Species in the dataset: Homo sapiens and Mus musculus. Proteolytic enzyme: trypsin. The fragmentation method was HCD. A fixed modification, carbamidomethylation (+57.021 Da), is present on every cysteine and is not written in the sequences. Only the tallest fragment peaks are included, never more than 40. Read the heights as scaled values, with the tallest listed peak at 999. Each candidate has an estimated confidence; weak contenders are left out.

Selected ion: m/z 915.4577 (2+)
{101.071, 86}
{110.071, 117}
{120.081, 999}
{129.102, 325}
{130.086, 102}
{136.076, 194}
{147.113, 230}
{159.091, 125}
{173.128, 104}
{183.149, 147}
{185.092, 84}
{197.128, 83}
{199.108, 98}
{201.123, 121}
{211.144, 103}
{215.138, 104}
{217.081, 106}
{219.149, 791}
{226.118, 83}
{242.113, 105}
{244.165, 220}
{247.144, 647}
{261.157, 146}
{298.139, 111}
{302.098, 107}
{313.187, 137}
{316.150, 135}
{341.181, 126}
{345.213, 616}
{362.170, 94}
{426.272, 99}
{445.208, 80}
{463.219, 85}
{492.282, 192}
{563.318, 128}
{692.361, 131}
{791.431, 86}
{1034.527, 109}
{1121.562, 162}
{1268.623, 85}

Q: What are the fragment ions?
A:
147.113	y1 +K
345.213	y3 +PT
492.282	y4 +F
563.318	y5 +A
692.361	y6 +E
791.431	y7 +V
1034.527	y9 +GW
1121.562	y10 +S
1268.623	y11 +F
247.144	b2 +VF
129.102	y1-18
130.086	y1-17
219.149	a2
199.108	internal PT
217.081	internal DT
298.139	internal VDT-18
316.150	internal VDT
362.170	internal FVD
445.208	internal EAFP
463.219	internal FVDT
120.081	imm(F)
159.091	imm(W)

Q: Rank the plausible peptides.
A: VFVDTFSGWVEAFPTK
Estimated probability: 99%

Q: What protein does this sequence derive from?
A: Gag-Pol polyprotein (gag-pro-pol, G4V4Z1, Mus musculus), residues 1469 to 1484; it is shared, with other genes numbering 9.